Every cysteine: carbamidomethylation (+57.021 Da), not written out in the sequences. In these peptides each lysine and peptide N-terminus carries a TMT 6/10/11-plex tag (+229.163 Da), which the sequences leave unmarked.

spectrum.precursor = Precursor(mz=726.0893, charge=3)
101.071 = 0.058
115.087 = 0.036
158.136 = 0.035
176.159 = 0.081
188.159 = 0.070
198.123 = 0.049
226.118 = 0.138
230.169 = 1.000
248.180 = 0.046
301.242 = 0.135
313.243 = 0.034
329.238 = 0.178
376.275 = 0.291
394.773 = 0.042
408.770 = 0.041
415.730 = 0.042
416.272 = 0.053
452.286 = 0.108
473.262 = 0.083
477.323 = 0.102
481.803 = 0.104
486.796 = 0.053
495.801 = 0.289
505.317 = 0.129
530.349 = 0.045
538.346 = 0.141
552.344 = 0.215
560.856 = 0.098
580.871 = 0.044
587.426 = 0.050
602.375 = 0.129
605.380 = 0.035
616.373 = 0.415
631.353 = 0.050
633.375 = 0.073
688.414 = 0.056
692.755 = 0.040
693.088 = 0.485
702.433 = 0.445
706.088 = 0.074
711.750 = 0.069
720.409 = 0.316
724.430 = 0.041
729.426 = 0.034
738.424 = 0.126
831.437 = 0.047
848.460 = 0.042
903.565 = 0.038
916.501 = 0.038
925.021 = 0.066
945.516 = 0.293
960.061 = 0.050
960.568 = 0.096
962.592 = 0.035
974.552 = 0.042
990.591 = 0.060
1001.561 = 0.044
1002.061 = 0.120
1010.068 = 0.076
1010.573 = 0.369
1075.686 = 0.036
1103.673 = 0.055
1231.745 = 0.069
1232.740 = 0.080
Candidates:
  KQTSSLQPQSQEK, very high, 99%
Molecular formula: C85[13C]12H165N22[15N]3O30; Theoretical neutral mass: 2175.2468 Da; Bond coverage: 11 of 12; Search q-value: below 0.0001; Protein: WASH complex subunit 2 (Washc2, Q6PGL7); Protein's organism: Mus musculus; Neutral mass: 2175.246 Da
Ions assigned: y1 376.275, y2 505.317, y3 633.375, y4 720.409, y5 848.460, y6 945.516, y6++ 473.262, b1 587.426, b3++ 408.770, b4 903.565, b4++ 452.286, b5 990.591, b5++ 495.801, b6 1103.673, b6++ 552.344, b7 1231.745, b7++ 616.373, y5-NH3 831.437, y5-H2O++ 415.730, b5-H2O++ 486.796, a6 1075.686, imm(Q) 101.071, whole tag 230.169, b7 isotope 1232.740

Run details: Sample organism: Mus musculus. Conditions of this sample: material: CD4+ T cell blasts; extract: streptavidin affinity purification; mixed: p110δ-AviTag vs control pull-down, unstimulated vs TCR-stimulated. The protein sample was treated with trypsin for digestion. For these measurements the instrument was Q Exactive Plus and fragmentation was done by HCD.